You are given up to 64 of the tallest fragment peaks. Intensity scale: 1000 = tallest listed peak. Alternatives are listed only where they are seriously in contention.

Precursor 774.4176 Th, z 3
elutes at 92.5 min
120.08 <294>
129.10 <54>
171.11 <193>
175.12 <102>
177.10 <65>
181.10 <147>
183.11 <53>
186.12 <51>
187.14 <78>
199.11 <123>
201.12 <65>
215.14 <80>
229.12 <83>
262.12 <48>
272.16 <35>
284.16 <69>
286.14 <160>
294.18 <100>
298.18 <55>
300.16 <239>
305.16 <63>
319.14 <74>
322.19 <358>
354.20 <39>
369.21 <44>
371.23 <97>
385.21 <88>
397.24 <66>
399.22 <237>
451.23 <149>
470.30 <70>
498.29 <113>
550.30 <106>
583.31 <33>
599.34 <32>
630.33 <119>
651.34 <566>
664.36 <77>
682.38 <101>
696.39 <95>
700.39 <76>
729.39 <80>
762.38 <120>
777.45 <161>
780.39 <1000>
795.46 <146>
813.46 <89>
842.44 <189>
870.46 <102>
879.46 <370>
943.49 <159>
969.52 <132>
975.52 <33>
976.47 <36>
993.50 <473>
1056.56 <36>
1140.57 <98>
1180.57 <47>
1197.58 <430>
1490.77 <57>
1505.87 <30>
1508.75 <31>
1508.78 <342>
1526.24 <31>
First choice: LGEVVTTIPTIGFNVETVEFR
How sure: confident
Molecular formula: C106H169N25O33 | Monoisotopic mass: 2320.2315 Da | Precursor mass error: -0.2 ppm | Explained intensity: 77% | Backbone bonds with an ion: 17 of 20 | Organism: Plasmodium falciparum | Observed mass: 2320.231 Da
Peaks accounted for:
120.08 <294> [unassigned]
129.10 <54> [unassigned]
171.11 <193> [b2]
175.12 <102> [y1]
177.10 <65> [unassigned]
181.10 <147> [internal PT-H2O]
183.11 <53> [internal VT-H2O]
186.12 <51> [unassigned]
187.14 <78> [internal TI-CO]
199.11 <123> [internal PT]
201.12 <65> [internal VT]
215.14 <80> [internal TI]
229.12 <83> [internal EV]
262.12 <48> [internal FN]
272.16 <35> [a3]
284.16 <69> [unassigned]
286.14 <160> [internal GEV]
294.18 <100> [unassigned]
298.18 <55> [unassigned]
300.16 <239> [b3]
305.16 <63> [y2-NH3]
319.14 <74> [internal GFN]
322.19 <358> [y2]
354.20 <39> [unassigned]
369.21 <44> [internal PTIG]
371.23 <97> [a4]
385.21 <88> [internal GEVV]
397.24 <66> [unassigned]
399.22 <237> [b4]
451.23 <149> [y3]
470.30 <70> [a5]
498.29 <113> [b5]
550.30 <106> [y4]
583.31 <33> [unassigned]
599.34 <32> [b6]
630.33 <119> [internal PTIGFN]
651.34 <566> [y5]
664.36 <77> [unassigned]
682.38 <101> [b7-H2O]
696.39 <95> [unassigned]
700.39 <76> [b7]
729.39 <80> [unassigned]
762.38 <120> [y6-H2O]
777.45 <161> [unassigned]
780.39 <1000> [y6]
795.46 <146> [b8-H2O]
813.46 <89> [unassigned]
842.44 <189> [unassigned]
870.46 <102> [unassigned]
879.46 <370> [y7]
943.49 <159> [unassigned]
969.52 <132> [unassigned]
975.52 <33> [unassigned]
976.47 <36> [y8-NH3]
993.50 <473> [y8]
1056.56 <36> [unassigned]
1140.57 <98> [y9]
1180.57 <47> [y10-NH3]
1197.58 <430> [y10]
1490.77 <57> [y13-H2O]
1505.87 <30> [unassigned]
1508.75 <31> [unassigned]
1508.78 <342> [y13]
1526.24 <31> [unassigned]

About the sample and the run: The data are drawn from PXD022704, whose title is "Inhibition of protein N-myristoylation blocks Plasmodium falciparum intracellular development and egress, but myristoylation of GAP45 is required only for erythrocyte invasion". The sample under study is from Plasmodium falciparum 3D7. Saponin-lysed parasites; YnMyr-labelled proteins clicked to AzTB biotin, neutravidin-enriched, reduced, alkylated, on-bead trypsin digested, StageTip desalted; nanoLC C18 50 cm, Q Exactive DDA HCD, label-free quantification. Sample conditions: strain: 3D7; material: schizont-stage parasites (saponin-lysed infected erythrocytes); treatment: vehicle (DMSO); time: 11 hours labelling, 34 to 45 hours post-invasion; medium: RPMI 1640 with Albumax II; extract: YnMyr-labelled proteins, neutravidin enriched. Protein digestion was performed with trypsin. Instrument | Q Exactive.